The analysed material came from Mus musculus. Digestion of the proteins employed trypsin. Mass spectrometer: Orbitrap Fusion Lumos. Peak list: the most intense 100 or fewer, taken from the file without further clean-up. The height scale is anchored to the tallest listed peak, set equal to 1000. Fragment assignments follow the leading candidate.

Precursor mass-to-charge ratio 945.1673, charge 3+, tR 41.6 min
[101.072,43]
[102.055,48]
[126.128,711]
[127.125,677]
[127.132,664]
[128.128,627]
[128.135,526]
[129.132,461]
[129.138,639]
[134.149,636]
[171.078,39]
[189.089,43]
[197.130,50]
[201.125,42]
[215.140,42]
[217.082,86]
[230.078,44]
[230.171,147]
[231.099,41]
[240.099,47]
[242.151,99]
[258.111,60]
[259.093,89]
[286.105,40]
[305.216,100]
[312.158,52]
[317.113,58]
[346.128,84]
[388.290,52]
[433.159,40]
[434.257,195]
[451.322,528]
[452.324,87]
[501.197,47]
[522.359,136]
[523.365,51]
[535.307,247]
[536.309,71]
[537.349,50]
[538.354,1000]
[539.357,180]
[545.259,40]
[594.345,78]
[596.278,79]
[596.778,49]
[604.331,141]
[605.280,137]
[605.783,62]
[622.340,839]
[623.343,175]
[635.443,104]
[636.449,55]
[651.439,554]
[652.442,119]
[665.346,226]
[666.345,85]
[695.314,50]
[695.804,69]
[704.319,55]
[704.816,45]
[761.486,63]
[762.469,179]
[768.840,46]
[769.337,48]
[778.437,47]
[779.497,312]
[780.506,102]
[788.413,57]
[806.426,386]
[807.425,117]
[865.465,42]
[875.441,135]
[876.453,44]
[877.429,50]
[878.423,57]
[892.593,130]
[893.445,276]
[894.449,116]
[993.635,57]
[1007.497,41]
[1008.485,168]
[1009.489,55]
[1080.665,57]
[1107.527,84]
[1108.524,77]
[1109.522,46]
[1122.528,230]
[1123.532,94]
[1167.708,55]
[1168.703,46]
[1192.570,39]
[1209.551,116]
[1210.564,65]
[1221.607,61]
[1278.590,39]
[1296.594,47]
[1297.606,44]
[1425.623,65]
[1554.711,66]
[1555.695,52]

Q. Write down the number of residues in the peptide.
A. Number of residues: 21.

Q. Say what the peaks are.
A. immonium Q (101.072), immonium E (102.055), tag reporter (126.128), tag reporter (127.125), tag reporter (127.132), tag reporter (128.128), tag reporter (128.135), tag reporter (129.132), tag reporter (129.138), tag reporter (134.149), int. TS-H2O (171.078), int. TS (189.089), int. TL-H2O (197.130), int. LS (201.125), int. TL (215.140), int. SE (217.082), int. EE-CO (231.099), int. LQ (242.151), int. EE (259.093), cleaved tag (305.216), int. SEE (346.128), int. SSEE (433.159), b1 (434.257), y1 (451.322), y1 M+1 (452.324), b2 (535.307), b2 M+1 (536.309), y2 (538.354), y2 M+1 (539.357), a3 (594.345), b3-H2O (604.331), b3 (622.340), b3 M+1 (623.343), y3 (651.439), y3 M+1 (652.442), y4-H2O (761.486), y4-NH3 (762.469), y4 (779.497), y4 M+1 (780.506), b5-H2O (788.413), b5 (806.426), b5 M+1 (807.425), a6 (865.465), b6-H2O (875.441), y5 (892.593), b6 (893.445), b6 M+1 (894.449), y6 (993.635), b7 (1007.497), y7 (1080.665), y8 (1167.708), y8 M+1 (1168.703), b10-NH3 (1278.590)

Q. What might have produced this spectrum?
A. (tmtpro)-ETSPSSNNSSEELSSTLQLSK(tmtpro)
ID confidence: high

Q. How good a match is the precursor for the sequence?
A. The deviation from the calculated m/z of 945.1568 is +11.1 ppm.